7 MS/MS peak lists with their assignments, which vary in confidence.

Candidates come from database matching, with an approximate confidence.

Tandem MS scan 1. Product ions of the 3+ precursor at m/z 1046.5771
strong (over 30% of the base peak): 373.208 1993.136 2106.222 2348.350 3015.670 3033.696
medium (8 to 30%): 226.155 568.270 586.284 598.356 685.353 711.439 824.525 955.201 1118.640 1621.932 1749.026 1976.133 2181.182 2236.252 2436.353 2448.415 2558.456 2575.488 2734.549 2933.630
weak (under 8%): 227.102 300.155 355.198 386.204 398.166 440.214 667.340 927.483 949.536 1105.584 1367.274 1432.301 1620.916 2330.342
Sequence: no confident match

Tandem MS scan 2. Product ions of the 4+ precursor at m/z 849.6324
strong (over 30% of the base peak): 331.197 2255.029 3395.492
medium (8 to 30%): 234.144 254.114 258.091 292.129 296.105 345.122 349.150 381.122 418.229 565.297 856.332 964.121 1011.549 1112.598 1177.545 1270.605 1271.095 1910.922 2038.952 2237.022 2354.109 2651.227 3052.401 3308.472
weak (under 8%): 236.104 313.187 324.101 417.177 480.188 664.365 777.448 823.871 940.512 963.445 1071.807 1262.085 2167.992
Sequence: SPC(+57.02)YGYQWVSEEHEEAHH(+57.02)TAYLVFSPSK
Estimated confidence: 0.15
Runners-up: SPC(+57.02)YGYQWVSEEHEEAH(+57.02)HTAYLVFSPSK (confidence 0.15); SPC(+57.02)YGYQWVSEEH(+57.02)EEAHHTAYLVFSPSK (confidence 0.15); SPC(+57.02)YGYQWVSEE(+57.02)HEEAHHTAYLVFSPSK (confidence 0.05)
These differ only in where the modification sits.
Labelled peaks for the leading candidate:
234.14  y2
258.09  internal PC(+57.02)
292.13  internal YQ
296.11  internal C(+57.02)Y-CO
313.19  y3-H2O
324.10  internal C(+57.02)Y
331.20  y3
345.12  b3
349.15  internal GYQ
381.12  internal C(+57.02)YG
418.23  y4
565.30  y5
664.37  y6
777.45  y7
856.33  b7
940.51  y8
963.45  y24+++
1011.55  y9
1112.60  y10
1177.55  y20++
1262.09  y21-NH3++
1270.61  y21++
2038.95  y17
2167.99  y18
2237.02  y19-H2O
2255.03  y19
2354.11  y20
2651.23  y22-NH3
3308.47  y27
3395.49  prec

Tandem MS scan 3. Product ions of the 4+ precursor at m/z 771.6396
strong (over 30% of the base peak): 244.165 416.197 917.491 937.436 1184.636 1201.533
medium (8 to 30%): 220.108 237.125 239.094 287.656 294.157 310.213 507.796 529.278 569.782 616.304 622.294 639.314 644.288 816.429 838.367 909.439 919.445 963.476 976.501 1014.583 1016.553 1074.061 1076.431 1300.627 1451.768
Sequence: (+57.02)-VHKEDDGVPVIC(+57.02)QVEHPAVTGNLQTQR
Estimated confidence: 0.20
Runners-up: VH(+57.02)KEDDGVPVIC(+57.02)QVEHPAVTGNLQTQR (confidence 0.15)
These differ only in where the modification sits.
Labelled peaks for the leading candidate:
294.16  b2
310.21  internal PVI
816.43  y7
838.37  b7
909.44  a8
917.49  y8
919.45  y16++
937.44  b8
976.50  y26+++
1016.55  y9
1074.06  y19++
1184.64  y11

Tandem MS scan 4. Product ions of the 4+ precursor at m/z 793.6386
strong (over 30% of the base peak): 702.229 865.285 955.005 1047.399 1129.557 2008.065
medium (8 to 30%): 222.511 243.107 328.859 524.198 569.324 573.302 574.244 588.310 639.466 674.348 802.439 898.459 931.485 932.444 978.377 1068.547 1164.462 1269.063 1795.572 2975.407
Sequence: M(+15.99)PC(+57.02)AED(-18.01)YLSVVLNQLC(+57.02)VLHEKTPVSDR
Estimated confidence: 0.30
Runners-up: M(+15.99)PC(+57.02)AE(-18.01)DYLSVVLNQLC(+57.02)VLHEKTPVSDR (confidence 0.10)
These differ only in where the modification sits.
Labelled peaks for the leading candidate:
243.11  internal NQ
573.30  y5
674.35  y6
702.23  b6
802.44  y7
865.29  b7
898.46  y15++
931.49  y8
932.44  b24+++
955.01  y16++
978.38  b8
1047.40  b9-H2O
1068.55  y9
1164.46  b10
2008.07  y17

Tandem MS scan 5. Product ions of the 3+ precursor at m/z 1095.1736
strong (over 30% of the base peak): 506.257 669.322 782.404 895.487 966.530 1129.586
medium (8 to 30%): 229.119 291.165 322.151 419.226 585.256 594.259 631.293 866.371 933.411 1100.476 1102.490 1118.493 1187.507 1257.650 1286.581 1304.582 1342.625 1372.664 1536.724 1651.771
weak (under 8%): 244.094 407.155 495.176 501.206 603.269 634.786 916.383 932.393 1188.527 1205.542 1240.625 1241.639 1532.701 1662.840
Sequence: SPHW(+15.99)GSTYSVSVVETDYDQYALLYSQGSK
Estimated confidence: 0.65
Runners-up: SP(+15.99)HWGSTYSVSVVETDYDQYALLYSQGSK (confidence 0.05)
These differ only in where the modification sits.
Labelled peaks for the leading candidate:
229.12  internal VE
244.09  internal DQ
291.17  y3
322.15  b3
407.16  internal YDQ
419.23  y4
495.18  internal TDYD
501.21  b9-H2O++
506.26  y5
594.26  b11-H2O++
603.27  b11++
669.32  y6
782.40  y7
895.49  y8
932.39  b8
966.53  y9
1100.48  b10-H2O
1118.49  b10
1129.59  y10
1187.51  b11-H2O
1240.63  y11-NH3
1241.64  y11-NH3 M+1
1257.65  y11
1286.58  b12-H2O
1304.58  b12
1372.66  y12
1532.70  b14

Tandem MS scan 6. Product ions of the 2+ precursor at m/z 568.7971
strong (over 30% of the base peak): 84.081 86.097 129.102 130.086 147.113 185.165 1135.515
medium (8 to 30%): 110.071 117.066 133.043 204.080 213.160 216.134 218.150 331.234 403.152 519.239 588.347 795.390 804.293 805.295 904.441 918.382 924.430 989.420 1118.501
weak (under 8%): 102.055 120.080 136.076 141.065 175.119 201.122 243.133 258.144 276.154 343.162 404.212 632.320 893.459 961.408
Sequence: VLEYLN(+0.98)QEK
Estimated confidence: 0.95
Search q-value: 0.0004
Labelled peaks:
84.08  Imm-K-NH3
86.10  Imm-L/I
102.06  Imm-E
129.10  y1-H2O
130.09  y1-NH3
136.08  Imm-Y
147.11  y1
185.17  a2
213.16  b2
243.13  internal LE
258.14  y2-H2O
276.15  y2
404.21  y3
519.24  y4
632.32  y5
795.39  y6
924.43  y7

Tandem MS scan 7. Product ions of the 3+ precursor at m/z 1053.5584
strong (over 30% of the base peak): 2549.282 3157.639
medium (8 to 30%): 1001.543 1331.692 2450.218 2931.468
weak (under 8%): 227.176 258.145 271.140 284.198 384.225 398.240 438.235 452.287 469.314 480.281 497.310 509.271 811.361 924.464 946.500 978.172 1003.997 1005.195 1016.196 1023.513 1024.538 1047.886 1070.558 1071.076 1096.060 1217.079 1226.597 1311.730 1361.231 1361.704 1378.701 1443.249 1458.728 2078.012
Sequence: unidentified

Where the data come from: The biological source of the sample is Homo sapiens. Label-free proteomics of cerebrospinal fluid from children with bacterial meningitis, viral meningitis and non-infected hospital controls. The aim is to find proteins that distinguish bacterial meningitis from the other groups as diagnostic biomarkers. CSF 50 ul, RapigestSF denaturation, DTT reduction, IAM alkylation, overnight trypsin digestion, desalting; nanoLC (EASY-nLC 1000) Q Exactive Plus, 120 min gradient, DDA HCD. Proteins were digested with trypsin. The software merged each recognised isotope cluster into one peak at charge 1.